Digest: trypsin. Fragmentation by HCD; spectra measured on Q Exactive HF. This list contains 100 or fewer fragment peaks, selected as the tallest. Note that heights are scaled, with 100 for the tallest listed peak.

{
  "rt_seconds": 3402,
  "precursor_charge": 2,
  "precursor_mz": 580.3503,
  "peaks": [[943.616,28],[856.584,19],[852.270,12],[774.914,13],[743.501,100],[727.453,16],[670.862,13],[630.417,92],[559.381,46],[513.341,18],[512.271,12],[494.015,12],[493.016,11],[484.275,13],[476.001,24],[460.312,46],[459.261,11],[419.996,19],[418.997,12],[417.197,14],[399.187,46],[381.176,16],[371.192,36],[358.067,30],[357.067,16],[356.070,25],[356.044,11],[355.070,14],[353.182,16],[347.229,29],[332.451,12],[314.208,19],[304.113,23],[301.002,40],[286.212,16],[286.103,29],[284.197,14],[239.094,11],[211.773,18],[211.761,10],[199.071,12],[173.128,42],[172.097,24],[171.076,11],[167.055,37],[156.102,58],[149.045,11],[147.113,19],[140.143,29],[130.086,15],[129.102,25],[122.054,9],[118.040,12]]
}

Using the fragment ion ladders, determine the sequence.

The precursor at m/z 580.3503, charge 2+, has a neutral mass of 1158.686 Da.

y-ion series, C-terminus onward, starting at 19.018 (water plus a proton):
y1 147.113: +128.095 = K
y? 347.229: +200.116 = tentatively L/I + S, or T + V, order unknown
y? 460.312: +113.083 = L/I
y? 559.381: +99.069 = V
y? 630.417: +71.036 = A
y? 743.501: +113.084 = L/I
y? 856.584: +113.083 = L/I
y? 943.616: +87.032 = S
Final y -> MH+: 216.08 = tentatively C + L/I, or D + T, or E + S, order unknown

Take a proton (1.007) as the start and read the b series from the N-terminus:
b? 304.113: +303.106 = a stretch that the mass alone does not identify
b? 417.197: +113.084 = L/I

Combined: (216.08 Da)SLLAVL(200.116 Da)K. These steps give only the mass of each gap. L = Leu or Ile.

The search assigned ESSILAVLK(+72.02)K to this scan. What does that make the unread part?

216.08: ES, 216.075 by calculation
200.116: K(+72.02), 200.116 by calculation
The peptide's calculated mass is 1158.686 Da.

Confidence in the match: 0.90
Fragment ions: 743.501 = y6 | 630.417 = y5 | 559.381 = y4 | 460.312 = y3 | 399.187 = b4-H2O | 286.103 = b3-H2O | 347.229 = y2 | 943.616 = y8 | 129.102 = y1-H2O | 304.113 = b3 | 147.113 = y1 | 856.584 = y7 | 314.208 = internal LK(+72.02) | 286.212 = internal LK(+72.02)-CO | 130.086 = y1-NH3 | 284.197 = internal LAV | 417.197 = b4 | 512.271 = b5-H2O | 199.071 = b2-H2O